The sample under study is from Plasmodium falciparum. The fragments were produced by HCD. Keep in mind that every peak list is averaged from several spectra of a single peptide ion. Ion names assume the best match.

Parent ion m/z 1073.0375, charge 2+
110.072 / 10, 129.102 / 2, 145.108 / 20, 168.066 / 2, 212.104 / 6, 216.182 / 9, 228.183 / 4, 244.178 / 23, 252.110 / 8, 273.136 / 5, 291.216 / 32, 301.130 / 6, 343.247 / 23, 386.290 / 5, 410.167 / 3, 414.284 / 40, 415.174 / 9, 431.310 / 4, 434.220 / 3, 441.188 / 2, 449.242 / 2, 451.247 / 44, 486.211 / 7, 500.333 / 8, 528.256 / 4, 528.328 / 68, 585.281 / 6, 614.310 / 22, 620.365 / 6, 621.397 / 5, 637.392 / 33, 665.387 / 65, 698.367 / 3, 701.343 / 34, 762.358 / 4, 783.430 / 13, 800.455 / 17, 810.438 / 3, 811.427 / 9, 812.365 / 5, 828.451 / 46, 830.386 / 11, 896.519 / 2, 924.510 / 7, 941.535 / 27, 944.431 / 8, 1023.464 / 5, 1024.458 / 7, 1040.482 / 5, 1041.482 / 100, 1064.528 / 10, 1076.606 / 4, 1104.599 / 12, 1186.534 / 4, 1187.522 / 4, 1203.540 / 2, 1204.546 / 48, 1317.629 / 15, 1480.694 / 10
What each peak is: 291.216 = y1 | 451.247 = y2 | 614.310 = y3 | 701.343 = y4 | 830.386 = y5 | 944.431 = y6 | 1041.482 = y7 | 1204.546 = y8 | 1317.629 = y9 | 1480.694 = y10 | 244.178 = b1 | 343.247 = b2 | 414.284 = b3 | 528.328 = b4 | 665.387 = b5 | 828.451 = b6 | 941.535 = b7 | 1104.599 = b8 | 434.220 = y2-NH3 | 1023.464 = y7-H2O | 1024.458 = y7-NH3 | 1186.534 = y8-H2O | 1187.522 = y8-NH3 | 810.438 = b6-H2O | 811.427 = b6-NH3 | 924.510 = b7-NH3 | 216.182 = a1 | 386.290 = a3 | 500.333 = a4 | 637.392 = a5 | 800.455 = a6 | 1076.606 = a8 | 1064.528 = prec-NH3++ | 212.104 = PN internal | 252.110 = NH internal | 273.136 = HY-CO internal | 301.130 = HY internal | 415.174 = NHY internal | 486.211 = ANHY internal | 528.256 = NHYI internal | 110.072 = imm(H) | 145.108 = tag ion
Putative peptide: [iTRAQ4plex]-VVANHYIYPNESYC[Carbamidomethyl]K[iTRAQ4plex]
Conf.: 99%
Also possible: none
Chemical formula: C92[13C]6H145N23[15N]2O27S; Monoisotopic mass: 2144.0604 Da; Matched intensity: 92%; Bond coverage: 14 of 14